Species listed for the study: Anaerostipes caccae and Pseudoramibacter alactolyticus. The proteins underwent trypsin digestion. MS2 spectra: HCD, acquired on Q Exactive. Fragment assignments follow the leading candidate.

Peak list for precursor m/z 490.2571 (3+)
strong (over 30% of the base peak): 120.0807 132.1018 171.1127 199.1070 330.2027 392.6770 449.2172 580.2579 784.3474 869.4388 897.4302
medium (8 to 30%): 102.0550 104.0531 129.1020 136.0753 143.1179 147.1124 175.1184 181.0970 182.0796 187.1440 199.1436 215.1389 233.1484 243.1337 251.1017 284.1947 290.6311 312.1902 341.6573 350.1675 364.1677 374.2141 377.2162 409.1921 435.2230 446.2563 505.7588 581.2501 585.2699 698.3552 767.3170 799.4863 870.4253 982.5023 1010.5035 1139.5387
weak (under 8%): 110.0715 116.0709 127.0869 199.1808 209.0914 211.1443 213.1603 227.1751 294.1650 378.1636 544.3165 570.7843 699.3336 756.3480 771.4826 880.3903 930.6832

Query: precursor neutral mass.
With 1.00728 as the proton mass, (m/z − 1.00728) × 3 = 1467.749 Da.

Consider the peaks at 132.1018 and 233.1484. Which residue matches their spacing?
Spacing 101.0466 -> threonine (T), residue mass 101.0477.

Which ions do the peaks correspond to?
m/z 132.10: y1 +L
m/z 233.15: y2 +T
m/z 330.20: y3 +P
m/z 294.17: b2 +RH
m/z 409.19: b3 +D
m/z 580.26: b5 +GN
m/z 290.63: b5++
m/z 364.17: b6++ +F
m/z 784.35: b7 +G
m/z 392.68: b7++
m/z 897.43: b8 +L
m/z 449.22: b8++
m/z 1010.50: b9 +I
m/z 505.76: b9++
m/z 1139.54: b10 +E
m/z 215.14: y2-H2O
m/z 312.19: y3-H2O
m/z 767.32: b7-NH3
m/z 880.39: b8-NH3
m/z 756.35: a7
m/z 869.44: a8
m/z 143.12: int(GL-CO)
m/z 171.11: int(GL)
m/z 181.10: int(PT-H2O)
m/z 199.11: int(PT)
m/z 199.18: int(LI-CO)
m/z 227.18: int(LI)
m/z 243.13: int(IE)
m/z 284.19: int(GLI)
m/z 102.06: E immonium
m/z 110.07: H immonium
m/z 120.08: F immonium

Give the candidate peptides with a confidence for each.
RHDGNFGLIEPTL
Est. probability: 0.99

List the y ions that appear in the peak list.
y1, y2 and y3.

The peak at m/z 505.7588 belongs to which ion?
m/z 505.7588 is identified as b9++, representing the first 9 residues (RHDGNFGLI), charge 2+.